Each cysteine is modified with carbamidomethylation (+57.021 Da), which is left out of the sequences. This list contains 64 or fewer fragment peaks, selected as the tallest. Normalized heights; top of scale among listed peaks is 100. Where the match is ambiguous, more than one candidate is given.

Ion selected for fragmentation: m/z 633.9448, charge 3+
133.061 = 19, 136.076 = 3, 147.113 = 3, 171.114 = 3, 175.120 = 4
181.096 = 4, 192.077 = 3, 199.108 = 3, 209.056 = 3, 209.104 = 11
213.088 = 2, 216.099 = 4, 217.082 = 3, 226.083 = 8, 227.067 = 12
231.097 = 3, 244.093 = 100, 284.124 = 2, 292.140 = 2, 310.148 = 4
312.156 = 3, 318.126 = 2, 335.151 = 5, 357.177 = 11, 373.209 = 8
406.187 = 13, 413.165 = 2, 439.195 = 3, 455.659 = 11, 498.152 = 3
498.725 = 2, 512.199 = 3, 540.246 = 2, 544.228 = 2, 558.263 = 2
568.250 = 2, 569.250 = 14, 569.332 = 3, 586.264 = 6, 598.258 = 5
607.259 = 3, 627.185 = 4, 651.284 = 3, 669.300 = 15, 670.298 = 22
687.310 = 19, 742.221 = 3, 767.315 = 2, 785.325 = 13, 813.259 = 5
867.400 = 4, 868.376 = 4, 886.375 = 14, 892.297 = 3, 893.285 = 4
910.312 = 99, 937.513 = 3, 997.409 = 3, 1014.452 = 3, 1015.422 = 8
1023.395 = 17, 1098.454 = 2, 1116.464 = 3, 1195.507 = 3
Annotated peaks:
175.120,y1
335.151,y2
406.187,y3
569.250,y4
670.298,y5
785.325,y6
886.375,y7
1015.422,y8
1116.464,y9
607.259,y10++
209.104,b2
310.148,b3
439.195,b4
586.264,b5
687.310,b6
1014.452,b9
318.126,y2-NH3
767.315,y6-H2O
997.409,y8-H2O
1098.454,y9-H2O
1195.507,y10-H2O
598.258,y10-H2O++
292.140,b3-H2O
568.250,b5-H2O
669.300,b6-H2O
867.400,b8-H2O
498.725,b9-H2O++
544.228,internal-PTETD
136.076,Imm-Y
Suggested sequence: AHTEFTPTETDTYACR (prob. 99%)
Modified residues: only the fixed ones | Formula: C80H118N22O30S | Precursor error: +1.1 ppm | Share of listed intensity explained: 35% | Bonds covered: 14 of 15 | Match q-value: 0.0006 | Taxon: Mus musculus | Observed mass: 1898.813 Da | Specificity: one end was not made by the enzyme

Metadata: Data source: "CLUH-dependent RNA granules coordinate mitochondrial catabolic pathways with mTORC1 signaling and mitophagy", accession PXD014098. Organism(s): Mus musculus. Recorded for this sample: material: primary hepatocytes; genotype: liver-specific Cluh knockout. Proteins were subjected to digestion with trypsin. Acquired on Q Exactive with HCD.